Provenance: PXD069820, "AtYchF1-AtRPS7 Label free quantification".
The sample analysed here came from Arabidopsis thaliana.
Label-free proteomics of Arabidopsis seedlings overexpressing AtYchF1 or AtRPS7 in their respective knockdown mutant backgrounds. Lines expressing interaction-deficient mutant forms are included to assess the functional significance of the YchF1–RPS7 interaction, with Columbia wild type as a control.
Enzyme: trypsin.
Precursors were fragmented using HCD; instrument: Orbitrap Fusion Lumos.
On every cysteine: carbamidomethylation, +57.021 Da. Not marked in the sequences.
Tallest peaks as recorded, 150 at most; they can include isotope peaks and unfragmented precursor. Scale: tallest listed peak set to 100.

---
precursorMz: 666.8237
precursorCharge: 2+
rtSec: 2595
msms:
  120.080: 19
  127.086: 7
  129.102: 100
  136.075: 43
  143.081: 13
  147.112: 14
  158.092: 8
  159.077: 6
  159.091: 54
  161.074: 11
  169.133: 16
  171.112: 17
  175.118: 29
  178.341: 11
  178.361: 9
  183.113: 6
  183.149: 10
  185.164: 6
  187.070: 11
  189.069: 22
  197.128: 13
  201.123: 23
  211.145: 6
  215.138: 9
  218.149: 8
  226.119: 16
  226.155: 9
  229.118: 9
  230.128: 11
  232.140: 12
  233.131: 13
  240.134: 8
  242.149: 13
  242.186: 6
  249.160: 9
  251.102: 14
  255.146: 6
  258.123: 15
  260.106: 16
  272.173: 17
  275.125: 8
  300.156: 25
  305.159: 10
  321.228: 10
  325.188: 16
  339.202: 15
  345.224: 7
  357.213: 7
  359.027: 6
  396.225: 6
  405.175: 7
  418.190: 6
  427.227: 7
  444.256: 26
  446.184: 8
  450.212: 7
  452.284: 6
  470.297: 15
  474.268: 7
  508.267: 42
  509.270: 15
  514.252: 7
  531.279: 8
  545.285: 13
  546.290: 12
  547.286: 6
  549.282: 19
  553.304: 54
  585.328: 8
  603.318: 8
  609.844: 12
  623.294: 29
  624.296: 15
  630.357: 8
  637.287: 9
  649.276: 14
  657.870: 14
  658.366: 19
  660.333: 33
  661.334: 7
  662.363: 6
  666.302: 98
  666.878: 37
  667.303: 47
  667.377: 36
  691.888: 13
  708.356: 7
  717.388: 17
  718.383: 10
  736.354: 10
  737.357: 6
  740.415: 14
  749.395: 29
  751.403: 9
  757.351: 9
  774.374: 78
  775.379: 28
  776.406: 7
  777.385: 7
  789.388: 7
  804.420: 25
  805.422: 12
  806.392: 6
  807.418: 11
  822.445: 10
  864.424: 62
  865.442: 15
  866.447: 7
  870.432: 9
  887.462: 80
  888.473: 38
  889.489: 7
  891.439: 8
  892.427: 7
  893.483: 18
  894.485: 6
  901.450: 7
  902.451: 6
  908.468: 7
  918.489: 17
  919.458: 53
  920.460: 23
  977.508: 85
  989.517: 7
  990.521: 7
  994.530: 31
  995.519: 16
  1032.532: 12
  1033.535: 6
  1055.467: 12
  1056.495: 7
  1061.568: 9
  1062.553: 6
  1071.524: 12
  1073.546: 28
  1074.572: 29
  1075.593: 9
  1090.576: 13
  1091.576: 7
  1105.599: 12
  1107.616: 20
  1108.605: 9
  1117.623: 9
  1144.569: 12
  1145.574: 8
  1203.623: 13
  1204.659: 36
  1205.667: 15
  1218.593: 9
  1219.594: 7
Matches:
1. GMAWLNGEEIGR: 99%
Modified residues: none; Elemental formula: C57H89N17O18S; Bond coverage: 10 of 11; Observed mass: 1331.633 Da; Order not shown by the fragments: G1-M2
Identified fragments:
* 175.12 = y1+
* 232.14 = y2+
* 345.22 = y3+
* 474.27 = y4+
* 603.32 = y5+
* 660.33 = y6+
* 774.37 = y7+
* 887.46 = y8+
* 1073.55 = y9+
* 1144.57 = y10+
* 189.07 = b2+
* 260.11 = b3+
* 446.18 = b4+
* 158.09 = y1-NH3+
* 757.35 = y7-NH3+
* 870.43 = y8-NH3+
* 1056.50 = y9-NH3+
* 161.07 = a2+
* 418.19 = a4+
* 300.16 = internal-EIG
* 159.09 = W immonium
* 661.33 = y6+ isotope
* 775.38 = y7+ isotope
* 1145.57 = y10+ isotope
Likely also present: DLKLDSIVMGSR/2 at m/z 667.36, with b2+ 229.12, b3+ 357.21, y4+ 450.21, b4+ 470.30, y5+ 549.28, b5+ 585.33, y6+ 662.36, y7+ 749.40, y8+ 864.42, y9+ 977.51, y10+ 1105.60